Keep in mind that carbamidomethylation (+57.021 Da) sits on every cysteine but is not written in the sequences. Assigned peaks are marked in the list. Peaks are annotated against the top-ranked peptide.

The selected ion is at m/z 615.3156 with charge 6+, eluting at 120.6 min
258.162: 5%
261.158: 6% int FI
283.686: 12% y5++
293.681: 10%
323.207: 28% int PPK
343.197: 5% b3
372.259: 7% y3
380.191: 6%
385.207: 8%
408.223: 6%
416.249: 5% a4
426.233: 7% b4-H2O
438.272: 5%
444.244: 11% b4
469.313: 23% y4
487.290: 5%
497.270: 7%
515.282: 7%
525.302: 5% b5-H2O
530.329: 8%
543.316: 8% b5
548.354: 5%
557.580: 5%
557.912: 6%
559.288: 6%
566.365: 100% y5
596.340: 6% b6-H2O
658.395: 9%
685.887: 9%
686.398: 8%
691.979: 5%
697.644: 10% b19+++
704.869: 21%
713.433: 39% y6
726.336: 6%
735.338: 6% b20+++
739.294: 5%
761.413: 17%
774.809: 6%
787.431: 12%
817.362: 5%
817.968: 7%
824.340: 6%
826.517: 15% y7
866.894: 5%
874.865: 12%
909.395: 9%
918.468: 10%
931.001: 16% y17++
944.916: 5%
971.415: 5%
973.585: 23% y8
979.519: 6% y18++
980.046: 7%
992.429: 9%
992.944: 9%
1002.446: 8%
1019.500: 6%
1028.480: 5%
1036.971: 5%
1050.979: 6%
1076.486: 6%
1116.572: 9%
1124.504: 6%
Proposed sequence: VDKTVAPSTCSKPTCPPPELLGGPSVFIFPPKPK + a calcium ion in place of two protons (+37.947 Da) (site open) [40%]
Observed mass: 3685.850 Da

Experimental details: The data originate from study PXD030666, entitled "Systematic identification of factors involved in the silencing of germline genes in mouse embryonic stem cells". Species sampled: Mus musculus. The study seeks factors that silence germline genes in mouse embryonic stem cells, using a genome-wide CRISPR knockout screen with a Dazl-GFP reporter. For proteomics, endogenous USP7 was immunoprecipitated from wild-type and Usp7-knockout embryonic stem cells in three independent experiments. The knockout cells serve as the negative control for identifying USP7 interactors. The sample: material: embryonic stem cells; genotype: Usp7 knockout; treatment: anti-USP7 immunoprecipitation; extract: USP7 immunoprecipitate. Proteolysis: trypsin. Instrument for these spectra: Q Exactive Plus.